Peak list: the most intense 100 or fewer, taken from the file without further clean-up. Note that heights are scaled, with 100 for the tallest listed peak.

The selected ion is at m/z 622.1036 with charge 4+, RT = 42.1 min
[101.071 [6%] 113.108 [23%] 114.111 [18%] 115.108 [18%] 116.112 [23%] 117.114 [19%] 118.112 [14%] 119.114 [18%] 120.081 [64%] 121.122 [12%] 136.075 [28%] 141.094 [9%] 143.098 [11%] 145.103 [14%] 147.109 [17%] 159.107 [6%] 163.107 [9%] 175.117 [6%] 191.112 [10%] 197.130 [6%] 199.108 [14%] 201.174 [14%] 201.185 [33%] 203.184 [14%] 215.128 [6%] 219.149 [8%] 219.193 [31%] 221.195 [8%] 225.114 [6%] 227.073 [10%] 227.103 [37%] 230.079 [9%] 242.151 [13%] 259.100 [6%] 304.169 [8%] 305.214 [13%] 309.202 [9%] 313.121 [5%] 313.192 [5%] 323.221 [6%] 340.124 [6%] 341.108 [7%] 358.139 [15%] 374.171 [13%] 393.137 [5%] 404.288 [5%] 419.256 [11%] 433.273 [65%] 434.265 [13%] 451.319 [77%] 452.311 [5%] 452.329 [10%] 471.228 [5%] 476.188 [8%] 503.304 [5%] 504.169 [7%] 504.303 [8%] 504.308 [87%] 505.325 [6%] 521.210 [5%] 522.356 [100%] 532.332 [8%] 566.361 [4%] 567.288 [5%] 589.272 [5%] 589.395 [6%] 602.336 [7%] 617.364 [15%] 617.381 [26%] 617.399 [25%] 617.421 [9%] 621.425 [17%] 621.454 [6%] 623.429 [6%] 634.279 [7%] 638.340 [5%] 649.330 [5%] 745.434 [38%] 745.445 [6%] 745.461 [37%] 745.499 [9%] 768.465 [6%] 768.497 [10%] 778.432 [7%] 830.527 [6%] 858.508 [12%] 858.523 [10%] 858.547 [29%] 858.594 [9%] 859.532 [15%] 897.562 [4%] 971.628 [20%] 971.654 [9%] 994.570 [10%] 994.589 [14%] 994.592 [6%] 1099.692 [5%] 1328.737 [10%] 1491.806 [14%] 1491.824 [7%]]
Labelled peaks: 451.319 y1 +K(+304.21), 522.356 y2 +A, 768.497 y4 +FV, 994.589 y6 +PE, 433.273 b1 +(+304.21)-Q, 504.308 b2 +A, 617.399 b3 +L, 745.445 b4 +Q, 858.547 b5 +L, 971.628 b6 +L, 1099.692 b7 +Q, 1328.737 b9 +DN, 1491.806 b10 +Y, 505.325 y2-NH3, 589.395 a3, 358.139 int QDN, 374.171 int PEF, 101.071 imm Q, 136.075 imm Y, 305.214 intact tag, 113.108 reporter ion, 114.111 reporter ion, 115.108 reporter ion, 116.112 reporter ion, 117.114 reporter ion, 118.112 reporter ion, 119.114 reporter ion, 121.122 reporter ion
Peptide matches: {"(+304.21)-QALQLLQDNYPEFVAK(+304.21)": "99%"}
PTMs: an iTRAQ 8-plex tag on the N-terminus and an iTRAQ 8-plex tag on K16
Elemental formula: C100[13C]14H181N27[15N]2O32
Share of listed intensity explained: 46%
Backbone bonds with an ion: 12 of 15
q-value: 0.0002
Measured neutral mass: 2484.385 Da

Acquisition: Taxonomy: Arachis hypogaea. Protease for the digest: trypsin. MS/MS acquired on TripleTOF 5600.